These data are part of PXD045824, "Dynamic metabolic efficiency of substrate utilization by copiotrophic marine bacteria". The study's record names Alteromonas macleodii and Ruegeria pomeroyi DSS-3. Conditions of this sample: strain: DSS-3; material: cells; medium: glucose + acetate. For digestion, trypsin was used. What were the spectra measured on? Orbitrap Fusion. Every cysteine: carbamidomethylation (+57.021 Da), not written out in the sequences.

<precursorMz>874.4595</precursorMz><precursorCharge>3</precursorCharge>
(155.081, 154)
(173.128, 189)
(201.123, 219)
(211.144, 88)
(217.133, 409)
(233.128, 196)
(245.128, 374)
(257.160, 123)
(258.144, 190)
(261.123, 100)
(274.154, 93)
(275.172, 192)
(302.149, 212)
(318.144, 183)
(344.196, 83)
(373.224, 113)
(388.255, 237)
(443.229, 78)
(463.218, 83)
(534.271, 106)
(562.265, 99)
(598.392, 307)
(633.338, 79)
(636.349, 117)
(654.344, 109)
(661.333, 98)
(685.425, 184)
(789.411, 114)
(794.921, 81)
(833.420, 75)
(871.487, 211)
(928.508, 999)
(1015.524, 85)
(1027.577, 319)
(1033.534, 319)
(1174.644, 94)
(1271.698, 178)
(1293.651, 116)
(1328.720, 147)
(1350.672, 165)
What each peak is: 275.17 is y_2, 388.26 is y_3, 598.39 is y_5, 685.43 is y_6, 871.49 is y_8, 928.51 is y_9, 1027.58 is y_10, 1174.64 is y_11, 1271.70 is y_12, 636.35 is y_12²⁺, 1328.72 is y_13, 794.92 is y_15²⁺, 201.12 is b_2, 463.22 is b_4, 789.41 is b_7, 1033.53 is b_9, 1293.65 is b_11, 1350.67 is b_12, 257.16 is y_2-H2O, 258.14 is y_2-NH3, 1015.52 is b_9-H2O, 173.13 is a_2, 155.08 is internal GP, 211.14 is internal PI, 217.13 is internal PF-CO, 233.13 is internal PY-CO, 245.13 is internal PF, 261.12 is internal PY, 302.15 is internal GPF, 318.14 is internal PYG, 344.20 is internal PFV, 443.23 is internal PTPF, 562.27 is internal PFPYG, 661.33 is internal PYGPFV
Leading candidate: VTFDKPTPFPYGPFVGGESPIIQK
ID confidence: near certain
Modified residues: none; Formula: C126H185N27O34; Precursor mass error: -0.4 ppm; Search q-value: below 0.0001; Source protein: Peptide/opine/nickel uptake family ABC transporter, periplasmic substrate-binding protein (SPO2814, Q5LPN4); Location: 158-181